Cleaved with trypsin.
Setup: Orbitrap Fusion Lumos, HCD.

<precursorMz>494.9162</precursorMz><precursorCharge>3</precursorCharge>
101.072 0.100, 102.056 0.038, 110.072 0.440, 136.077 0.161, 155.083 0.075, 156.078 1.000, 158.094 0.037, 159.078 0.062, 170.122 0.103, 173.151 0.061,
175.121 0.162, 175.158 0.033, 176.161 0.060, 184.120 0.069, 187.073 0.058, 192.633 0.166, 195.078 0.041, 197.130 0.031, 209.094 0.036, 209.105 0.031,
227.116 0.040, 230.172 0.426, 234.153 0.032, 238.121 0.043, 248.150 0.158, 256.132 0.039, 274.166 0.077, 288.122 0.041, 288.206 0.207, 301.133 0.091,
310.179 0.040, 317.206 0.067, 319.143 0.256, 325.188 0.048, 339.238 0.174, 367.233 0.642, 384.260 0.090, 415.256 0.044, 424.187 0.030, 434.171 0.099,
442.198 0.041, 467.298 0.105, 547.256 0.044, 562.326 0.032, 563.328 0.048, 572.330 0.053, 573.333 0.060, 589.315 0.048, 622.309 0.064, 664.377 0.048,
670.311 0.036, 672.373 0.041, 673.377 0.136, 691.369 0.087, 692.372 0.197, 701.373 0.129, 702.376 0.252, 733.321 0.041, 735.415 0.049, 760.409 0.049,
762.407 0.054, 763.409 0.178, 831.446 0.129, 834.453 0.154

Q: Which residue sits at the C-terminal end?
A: Histidine (H)

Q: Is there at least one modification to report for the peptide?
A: The answer is yes: a TMT 6/10/11-plex tag on the N-terminus.

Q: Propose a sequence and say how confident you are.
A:
1) [TMT6plex]-HQPGTGEIDYH	99%

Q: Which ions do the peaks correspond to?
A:
156.078 → y1
367.233 → b1
110.072 → Imm-H
230.172 → intact tag
319.143 → y2
339.238 → a1
136.077 → Imm-Y
248.150 → b2++
467.298 → a2
101.072 → Imm-Q
434.171 → y3
301.133 → y2-H2O
155.083 → int PG
184.120 → b1++
159.078 → int GT
187.073 → int GE
325.188 → b4++
547.256 → y4
238.121 → int PGT-H2O
442.198 → int PGTGE
733.321 → y6
288.122 → int TGE
256.132 → int PGT
102.056 → Imm-E

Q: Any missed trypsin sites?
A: Missed cleavages: none.

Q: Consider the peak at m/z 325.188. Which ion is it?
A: For m/z 325.188, the assignment is b4++: the first 4 residues (HQPG), charge 2+.

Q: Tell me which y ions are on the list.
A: y1, y2, y3, y4 and y6.